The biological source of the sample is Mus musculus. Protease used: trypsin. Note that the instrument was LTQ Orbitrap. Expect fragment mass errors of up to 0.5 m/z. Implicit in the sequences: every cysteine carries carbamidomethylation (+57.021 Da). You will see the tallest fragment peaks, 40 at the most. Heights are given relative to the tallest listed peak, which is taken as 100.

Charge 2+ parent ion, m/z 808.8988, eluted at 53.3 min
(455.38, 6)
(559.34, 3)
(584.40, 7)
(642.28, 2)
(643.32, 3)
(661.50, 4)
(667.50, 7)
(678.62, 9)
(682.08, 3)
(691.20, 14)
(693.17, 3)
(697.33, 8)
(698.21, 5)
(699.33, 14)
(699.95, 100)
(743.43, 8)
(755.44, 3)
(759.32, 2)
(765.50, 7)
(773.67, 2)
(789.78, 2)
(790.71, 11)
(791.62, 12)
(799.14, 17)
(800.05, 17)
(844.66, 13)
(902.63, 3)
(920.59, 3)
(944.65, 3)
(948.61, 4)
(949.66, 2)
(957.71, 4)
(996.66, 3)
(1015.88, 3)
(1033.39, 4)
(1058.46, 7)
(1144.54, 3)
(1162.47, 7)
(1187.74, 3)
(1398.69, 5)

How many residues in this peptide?
14 residues.

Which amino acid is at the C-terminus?
Lysine (K).

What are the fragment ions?
699.95 [y12++], 691.20 [y12-H2O++], 844.66 [y7], 697.33 [y6], 743.43 [y13++], 1162.47 [b10], 584.40 [y5], 455.38 [y4], 1398.69 [y12], 1033.39 [b9], 957.71 [y8], 902.63 [b8-H2O], 559.34 [b5], 920.59 [b8], 1187.74 [y10], 1144.54 [b10-H2O], 755.44 [b7-H2O], 643.32 [b6-NH3], 642.28 [b6-H2O]

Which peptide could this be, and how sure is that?
MSPNETLFLESTNK(+6), 99%

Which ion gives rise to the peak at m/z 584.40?
At m/z 584.40 the ion is y5, which denotes the last 5 residues (ESTNK), charge 1+.

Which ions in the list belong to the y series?
y4, y5, y6, y7, y8, y10, y12 and y13.

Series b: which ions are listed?
b5, b8, b9 and b10.

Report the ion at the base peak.
The ion y12++ accounts for m/z 699.95: the last 12 residues (PNETLFLESTNK), charge 2+.